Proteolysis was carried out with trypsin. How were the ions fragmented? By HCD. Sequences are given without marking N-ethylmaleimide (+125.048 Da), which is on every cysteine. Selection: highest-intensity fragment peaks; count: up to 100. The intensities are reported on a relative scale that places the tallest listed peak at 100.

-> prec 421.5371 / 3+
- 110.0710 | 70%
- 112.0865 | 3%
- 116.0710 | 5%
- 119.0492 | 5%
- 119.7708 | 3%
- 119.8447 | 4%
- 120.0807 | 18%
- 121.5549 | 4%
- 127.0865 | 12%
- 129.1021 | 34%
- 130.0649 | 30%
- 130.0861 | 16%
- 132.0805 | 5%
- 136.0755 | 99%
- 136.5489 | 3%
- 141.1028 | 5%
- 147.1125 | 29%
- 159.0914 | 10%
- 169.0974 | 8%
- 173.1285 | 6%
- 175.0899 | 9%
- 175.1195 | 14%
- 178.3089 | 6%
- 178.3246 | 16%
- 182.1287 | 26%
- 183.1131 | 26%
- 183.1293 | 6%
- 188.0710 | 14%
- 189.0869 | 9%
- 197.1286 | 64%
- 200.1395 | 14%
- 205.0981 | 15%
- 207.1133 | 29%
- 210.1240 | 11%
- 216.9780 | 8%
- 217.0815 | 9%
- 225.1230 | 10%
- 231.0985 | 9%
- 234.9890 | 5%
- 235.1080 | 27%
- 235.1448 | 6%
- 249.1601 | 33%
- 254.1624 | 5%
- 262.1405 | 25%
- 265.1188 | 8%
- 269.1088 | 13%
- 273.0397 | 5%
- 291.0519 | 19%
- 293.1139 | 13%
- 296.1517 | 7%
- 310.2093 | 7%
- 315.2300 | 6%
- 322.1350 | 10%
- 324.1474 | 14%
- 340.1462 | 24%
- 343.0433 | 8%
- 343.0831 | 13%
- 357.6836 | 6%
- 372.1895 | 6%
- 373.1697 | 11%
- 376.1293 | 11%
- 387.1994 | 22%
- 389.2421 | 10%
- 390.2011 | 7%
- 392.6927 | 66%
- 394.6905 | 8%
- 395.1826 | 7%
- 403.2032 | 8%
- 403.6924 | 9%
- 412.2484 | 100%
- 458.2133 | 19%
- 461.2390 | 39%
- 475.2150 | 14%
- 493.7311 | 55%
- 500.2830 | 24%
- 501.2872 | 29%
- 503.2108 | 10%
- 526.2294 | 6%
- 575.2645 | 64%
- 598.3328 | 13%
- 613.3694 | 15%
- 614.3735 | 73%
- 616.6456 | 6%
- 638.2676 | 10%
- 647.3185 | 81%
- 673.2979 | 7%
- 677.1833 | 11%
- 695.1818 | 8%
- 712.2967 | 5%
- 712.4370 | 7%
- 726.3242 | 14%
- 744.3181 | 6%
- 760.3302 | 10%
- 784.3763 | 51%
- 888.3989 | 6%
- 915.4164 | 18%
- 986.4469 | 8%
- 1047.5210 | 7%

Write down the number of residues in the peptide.
10 amino acid residues.

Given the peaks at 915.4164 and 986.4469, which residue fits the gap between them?
Observed difference: 71.0305. Matching residue: alanine (A). Residue mass: 71.0371.

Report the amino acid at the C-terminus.
Lysine, K.

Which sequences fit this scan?
IYAMHWAQDK (confidence 0.99)

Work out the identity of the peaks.
110.07 → H immonium
129.10 → y1-H2O
130.09 → y1-NH3
136.08 → Y immonium
147.11 → y1
159.09 → W immonium
249.16 → a2
262.14 → y2
340.15 → int AMH
372.19 → y3-H2O
373.17 → y3-NH3
390.20 → y3
392.69 → y6^2
395.18 → int HWA
458.21 → y7^2
461.24 → y4
493.73 → y8^2
503.21 → int YAMH
526.23 → int AMHW
575.26 → y9^2
647.32 → y5
784.38 → y6
915.42 → y7
986.45 → y8

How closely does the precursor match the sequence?
The m/z should be 421.5377 in theory, so the error is -1.5 ppm.

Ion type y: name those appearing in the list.
y1, y2, y3, y4, y5, y6, y7, y8 and y9.

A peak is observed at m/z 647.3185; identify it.
That peak, m/z 647.3185, is y5: the last 5 residues (WAQDK), charge 1+.

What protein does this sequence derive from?
Heterotrimeric G-protein beta subunit (G-beta, Gpb) (AAT19DRAFT_14242, A0A2T0AB34, Rhodotorula toruloides), residues 65 to 74 (not unique: other genes encoding it, 2).